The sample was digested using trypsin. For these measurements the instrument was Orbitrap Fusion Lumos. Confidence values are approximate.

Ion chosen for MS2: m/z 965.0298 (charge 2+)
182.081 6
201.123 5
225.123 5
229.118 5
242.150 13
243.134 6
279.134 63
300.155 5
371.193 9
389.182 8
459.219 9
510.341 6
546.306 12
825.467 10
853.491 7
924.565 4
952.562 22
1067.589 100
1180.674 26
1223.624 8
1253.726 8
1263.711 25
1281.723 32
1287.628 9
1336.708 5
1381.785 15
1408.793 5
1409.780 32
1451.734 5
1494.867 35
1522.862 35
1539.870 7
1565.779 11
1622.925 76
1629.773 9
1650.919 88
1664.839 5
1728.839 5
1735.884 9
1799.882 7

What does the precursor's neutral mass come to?
1928.045 Da, from (m/z − 1.00728) × 2.

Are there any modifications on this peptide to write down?
No, nothing to report.

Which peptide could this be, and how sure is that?
LEFRPPLVDITQLQPY
Confidence: almost certain, 99%

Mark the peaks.
mz,ion
182.081,y1 +Y
279.134,y2 +P
243.134,b2 +LE
546.306,b4 +FR
853.491,b7 +PPL
952.562,b8 +V
1067.589,b9 +D
1180.674,b10 +I
1281.723,b11 +T
1409.780,b12 +Q
1522.862,b13 +L
1650.919,b14 +Q
389.182,y3-H2O
225.123,b2-H2O
1263.711,b11-H2O
924.565,a8
1253.726,a11
1381.785,a12
1494.867,a13
1622.925,a14
201.123,internal DI-CO
229.118,internal DI
Likely also present: IQEVEGLEVVAVNDLTDDDM[Oxidation]LAHLLK, 3+, precursor 965.83. Ions: b2 242.150, b3 371.193, y4 510.341, y11 1287.628, y14 1629.773, y15 1728.839, y16 1799.882